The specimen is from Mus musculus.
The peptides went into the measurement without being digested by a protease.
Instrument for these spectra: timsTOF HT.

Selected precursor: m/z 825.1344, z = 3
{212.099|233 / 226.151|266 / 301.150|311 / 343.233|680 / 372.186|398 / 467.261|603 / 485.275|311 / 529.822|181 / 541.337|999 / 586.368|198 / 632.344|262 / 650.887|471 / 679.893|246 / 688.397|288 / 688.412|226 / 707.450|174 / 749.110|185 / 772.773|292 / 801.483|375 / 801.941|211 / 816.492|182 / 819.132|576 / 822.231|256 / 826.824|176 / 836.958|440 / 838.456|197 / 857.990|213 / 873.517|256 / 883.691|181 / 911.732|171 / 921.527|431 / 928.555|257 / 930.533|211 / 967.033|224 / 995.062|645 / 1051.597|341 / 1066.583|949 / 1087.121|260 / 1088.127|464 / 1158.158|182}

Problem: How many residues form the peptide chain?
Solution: 23 residues in total.

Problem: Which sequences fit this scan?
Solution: GTAAALFKIGKLEGWELFPTPKV, probability 99%

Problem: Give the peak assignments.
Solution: 212.099 [b3-H2O]; 301.150 [b4]; 343.233 [y3]; 372.186 [b5]; 467.261 [b6-H2O]; 485.275 [b6]; 529.822 [b11^2]; 541.337 [y5]; 586.368 [b12^2]; 632.344 [b7]; 650.887 [b13^2]; 688.397 [y6]; 801.483 [y7]; 819.132 [p-H2O^3]; 836.958 [b16^2]; 873.517 [b9]; 921.527 [y16^2]; 930.533 [b10]; 967.033 [b18^2]; 995.062 [y17^2]; 1051.597 [y18^2]; 1087.121 [y19^2]; 1158.158 [y21^2]

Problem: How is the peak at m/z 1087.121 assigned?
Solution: The ion y19^2 gives the peak at m/z 1087.121; it corresponds to the last 19 residues (ALFKIGKLEGWELFPTPKV), charge 2+.

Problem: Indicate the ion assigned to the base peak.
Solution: m/z 541.337 corresponds to y5, i.e. the last 5 residues (PTPKV), charge 1+.

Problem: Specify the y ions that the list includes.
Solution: y3, y5, y6, y7, y16, y17, y18, y19 and y21.